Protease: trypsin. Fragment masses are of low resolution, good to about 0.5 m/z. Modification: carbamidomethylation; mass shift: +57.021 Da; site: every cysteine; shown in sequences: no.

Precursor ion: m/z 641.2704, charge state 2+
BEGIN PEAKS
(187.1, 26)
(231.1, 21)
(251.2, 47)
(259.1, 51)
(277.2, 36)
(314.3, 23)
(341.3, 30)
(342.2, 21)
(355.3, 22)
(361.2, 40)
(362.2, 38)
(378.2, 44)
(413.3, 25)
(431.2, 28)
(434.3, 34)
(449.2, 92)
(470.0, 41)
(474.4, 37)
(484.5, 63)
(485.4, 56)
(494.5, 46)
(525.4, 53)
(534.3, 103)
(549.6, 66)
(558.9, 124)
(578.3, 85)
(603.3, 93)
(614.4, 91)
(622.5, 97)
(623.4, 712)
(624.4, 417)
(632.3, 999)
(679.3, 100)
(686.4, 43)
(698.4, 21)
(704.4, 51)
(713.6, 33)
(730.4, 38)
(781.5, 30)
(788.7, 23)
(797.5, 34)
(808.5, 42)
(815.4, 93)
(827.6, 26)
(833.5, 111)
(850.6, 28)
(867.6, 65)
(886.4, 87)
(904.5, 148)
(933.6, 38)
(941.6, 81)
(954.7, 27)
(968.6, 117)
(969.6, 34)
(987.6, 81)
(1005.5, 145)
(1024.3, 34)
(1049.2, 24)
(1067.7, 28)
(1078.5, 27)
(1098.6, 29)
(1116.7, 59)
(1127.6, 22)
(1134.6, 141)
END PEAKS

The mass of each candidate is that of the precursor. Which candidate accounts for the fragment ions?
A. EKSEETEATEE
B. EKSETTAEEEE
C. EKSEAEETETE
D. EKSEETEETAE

Best fit: A
b and y ion matches: 14 for A, 6 for B, 6 for C and 10 for D.

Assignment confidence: almost certain, 99%
Peak assignments:
y2 277.2
y3 378.2
y4 449.2
y5 578.3
y6 679.3
y7 808.5
b4 474.4
b5 603.3
b6 704.4
b7 833.5
b8 904.5
b9 1005.5
b10 1134.6
y2-18 259.1
y4-18 431.2
b6-18 686.4
b7-18 815.4
b8-18 886.4
b9-18 987.6
prec-18^2 632.3